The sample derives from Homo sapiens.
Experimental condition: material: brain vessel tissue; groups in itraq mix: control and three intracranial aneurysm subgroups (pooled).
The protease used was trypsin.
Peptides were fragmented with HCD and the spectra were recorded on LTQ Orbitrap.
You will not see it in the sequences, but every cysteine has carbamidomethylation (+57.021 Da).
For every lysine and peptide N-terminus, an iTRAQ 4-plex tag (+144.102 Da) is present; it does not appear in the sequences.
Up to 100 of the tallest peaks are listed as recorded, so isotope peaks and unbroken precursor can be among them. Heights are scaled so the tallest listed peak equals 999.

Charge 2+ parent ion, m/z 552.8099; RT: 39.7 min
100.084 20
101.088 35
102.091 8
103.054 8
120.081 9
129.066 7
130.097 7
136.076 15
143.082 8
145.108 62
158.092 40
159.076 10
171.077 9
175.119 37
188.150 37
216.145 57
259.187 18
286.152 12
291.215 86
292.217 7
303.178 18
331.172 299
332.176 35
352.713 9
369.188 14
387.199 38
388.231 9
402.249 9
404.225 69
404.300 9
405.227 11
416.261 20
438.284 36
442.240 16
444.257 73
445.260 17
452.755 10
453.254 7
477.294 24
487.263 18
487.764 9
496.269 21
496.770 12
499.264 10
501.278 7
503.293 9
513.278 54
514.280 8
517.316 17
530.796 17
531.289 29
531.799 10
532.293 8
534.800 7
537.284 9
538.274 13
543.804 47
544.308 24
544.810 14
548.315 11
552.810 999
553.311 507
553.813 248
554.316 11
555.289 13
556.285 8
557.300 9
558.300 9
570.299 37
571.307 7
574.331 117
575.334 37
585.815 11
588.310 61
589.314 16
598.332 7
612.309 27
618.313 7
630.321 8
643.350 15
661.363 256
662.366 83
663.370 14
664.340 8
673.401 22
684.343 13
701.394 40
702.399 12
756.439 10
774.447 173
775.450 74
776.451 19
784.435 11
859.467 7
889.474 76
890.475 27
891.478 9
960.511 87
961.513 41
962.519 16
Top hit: ADLSGITGAR
Confidence in the match: 99%
Formula: C43[13C]3H81N14[15N]O16
Error: -0.4 ppm
Explained intensity: 83%
Backbone bonds with an ion: 9 of 9
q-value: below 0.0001
Protein: Alpha-1-antichymotrypsin (SERPINA3, P01011)
Protein positions: 341-350
Observed mass: 1103.605 Da
Order taken from the database: none
What each peak is:
* 129.066 = int(GA)
* 145.108 = tag ion
* 158.092 = y1-NH3
* 159.076 = int(TG)
* 175.119 = y1
* 188.150 = a1
* 216.145 = b1
* 286.152 = y3-NH3
* 303.178 = y3
* 331.172 = b2
* 332.176 = b2 13C
* 387.199 = y4-NH3
* 404.225 = y4
* 405.227 = y4 13C
* 416.261 = a3
* 444.257 = b3
* 445.260 = b3 13C
* 503.293 = a4
* 513.278 = b4-H2O
* 514.280 = b4-H2O 13C
* 531.289 = b4
* 532.293 = b4 13C
* 543.804 = precursor-H2O++
* 544.308 = precursor-H2O++ 13C
* 544.810 = precursor-H2O++ 13C2
* 552.810 = precursor++
* 553.311 = precursor++ 13C
* 553.813 = precursor++ 13C2
* 554.316 = precursor++ 13C3
* 557.300 = y6-NH3
* 570.299 = b5-H2O
* 571.307 = b5-H2O 13C
* 574.331 = y6
* 575.334 = y6 13C
* 588.310 = b5
* 589.314 = b5 13C
* 643.350 = y7-H2O
* 661.363 = y7
* 662.366 = y7 13C
* 663.370 = y7 13C2
* 673.401 = a6
* 701.394 = b6
* 702.399 = b6 13C
* 756.439 = y8-H2O
* 774.447 = y8
* 775.450 = y8 13C
* 776.451 = y8 13C2
* 784.435 = b7-H2O
* 859.467 = b8
* 889.474 = y9
* 890.475 = y9 13C
* 891.478 = y9 13C2